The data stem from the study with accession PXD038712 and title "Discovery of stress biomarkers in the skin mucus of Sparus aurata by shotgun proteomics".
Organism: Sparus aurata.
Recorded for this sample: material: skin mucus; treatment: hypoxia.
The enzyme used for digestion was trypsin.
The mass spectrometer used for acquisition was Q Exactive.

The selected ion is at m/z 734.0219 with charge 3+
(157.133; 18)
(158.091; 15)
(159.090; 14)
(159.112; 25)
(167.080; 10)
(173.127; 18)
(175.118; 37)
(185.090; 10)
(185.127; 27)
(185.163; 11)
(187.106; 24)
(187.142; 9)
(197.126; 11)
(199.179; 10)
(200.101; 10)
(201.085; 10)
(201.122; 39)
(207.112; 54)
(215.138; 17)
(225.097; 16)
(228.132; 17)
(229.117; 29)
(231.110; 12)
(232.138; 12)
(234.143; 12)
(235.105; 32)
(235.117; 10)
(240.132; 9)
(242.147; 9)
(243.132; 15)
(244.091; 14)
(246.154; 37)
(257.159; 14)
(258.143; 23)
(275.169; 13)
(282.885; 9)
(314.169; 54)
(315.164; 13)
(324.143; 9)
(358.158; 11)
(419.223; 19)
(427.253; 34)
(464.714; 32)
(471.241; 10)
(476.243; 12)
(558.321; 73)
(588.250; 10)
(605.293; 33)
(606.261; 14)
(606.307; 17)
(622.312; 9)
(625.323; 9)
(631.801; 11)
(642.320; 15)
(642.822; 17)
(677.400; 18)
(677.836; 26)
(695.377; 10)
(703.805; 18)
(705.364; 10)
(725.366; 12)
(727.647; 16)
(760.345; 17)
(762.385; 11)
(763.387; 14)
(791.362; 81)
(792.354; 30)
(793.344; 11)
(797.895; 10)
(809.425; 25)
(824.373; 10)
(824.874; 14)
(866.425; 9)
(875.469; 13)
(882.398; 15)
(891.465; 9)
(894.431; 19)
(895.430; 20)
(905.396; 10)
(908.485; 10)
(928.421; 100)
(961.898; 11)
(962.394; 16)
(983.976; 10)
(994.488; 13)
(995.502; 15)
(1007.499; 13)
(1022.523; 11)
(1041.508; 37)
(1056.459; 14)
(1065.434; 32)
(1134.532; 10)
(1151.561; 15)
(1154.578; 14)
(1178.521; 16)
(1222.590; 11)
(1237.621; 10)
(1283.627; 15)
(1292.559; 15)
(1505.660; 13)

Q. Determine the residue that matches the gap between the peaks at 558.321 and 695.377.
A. Observed 137.056, residue mass 137.059, matched to histidine (H).

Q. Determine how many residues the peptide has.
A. Residues: 19.

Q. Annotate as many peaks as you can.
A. y2 at 275.169; y5 at 558.321; y6 at 695.377; y7 at 809.425; y8 at 908.485; y9 at 1022.523; y14²⁺ at 797.895; y15²⁺ at 866.425; b2 at 235.105; b5 at 606.261; b9 at 1065.434; b10 at 1178.521; b11 at 1292.559; b13 at 1505.660; y2-H2O at 257.159; y2-NH3 at 258.143; y8-NH3 at 891.465; b5-H2O at 588.250; b16-NH3²⁺ at 905.396; a2 at 207.112; int SVQ at 315.164; imm(W) at 159.090

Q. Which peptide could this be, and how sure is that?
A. AYFSHWGTDLNVNHPSVQK
Conf.: 0.99